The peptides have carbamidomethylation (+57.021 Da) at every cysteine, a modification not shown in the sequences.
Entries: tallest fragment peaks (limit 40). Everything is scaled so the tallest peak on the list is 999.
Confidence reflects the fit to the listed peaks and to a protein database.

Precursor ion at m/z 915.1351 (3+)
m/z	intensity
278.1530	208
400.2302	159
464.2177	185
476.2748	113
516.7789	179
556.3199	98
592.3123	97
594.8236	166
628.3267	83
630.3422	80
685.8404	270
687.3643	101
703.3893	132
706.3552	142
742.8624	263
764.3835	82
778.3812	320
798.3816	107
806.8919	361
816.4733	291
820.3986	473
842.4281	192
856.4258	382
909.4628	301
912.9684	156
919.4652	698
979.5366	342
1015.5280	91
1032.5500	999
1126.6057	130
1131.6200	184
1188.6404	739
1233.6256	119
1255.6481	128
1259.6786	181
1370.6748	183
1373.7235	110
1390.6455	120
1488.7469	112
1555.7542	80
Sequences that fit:
1. RKDGVFLYFEDNAGVIVNNKGEMK: very high
PTMs: none
Molecular formula: C122H191N33O37S
Calculated mass: 2742.3799 Da
Error: +1.3 ppm
Source protein: Large ribosomal subunit protein uL14 (RPL23, P62829)
Protein's organism: Homo sapiens
Order not shown by the fragments: R1-D3, G4-V5, G21-E22, M23-K24
Ions assigned: 278.1530 = y2; 400.2302 = b3; 464.2177 = y4; 516.7789 = y9^2; 556.3199 = b5; 592.3123 = y5; 594.8236 = y11^2; 628.3267 = b10^2; 630.3422 = y12^2; 685.8404 = b11^2; 687.3643 = y13^2; 703.3893 = b6; 706.3552 = y6; 742.8624 = b12^2; 778.3812 = b13^2; 798.3816 = b14-NH3^2; 806.8919 = b14^2; 816.4733 = b7; 820.3986 = y7; 856.4258 = b15^2; 909.4628 = prec-NH3^3; 912.9684 = b16^2; 919.4652 = y8; 979.5366 = b8; 1015.5280 = y9-NH3; 1032.5500 = y9; 1126.6057 = b9; 1131.6200 = y10; 1188.6404 = y11; 1233.6256 = b22^2; 1255.6481 = b10; 1259.6786 = y12; 1370.6748 = b11; 1373.7235 = y13; 1488.7469 = y14; 1555.7542 = b13

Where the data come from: The sample was obtained from Homo sapiens. Experimental condition: strain: HEK293T; material: cells; treatment: control immunoprecipitation. The digest was prepared with trypsin. Tandem mass spectra were obtained by HCD.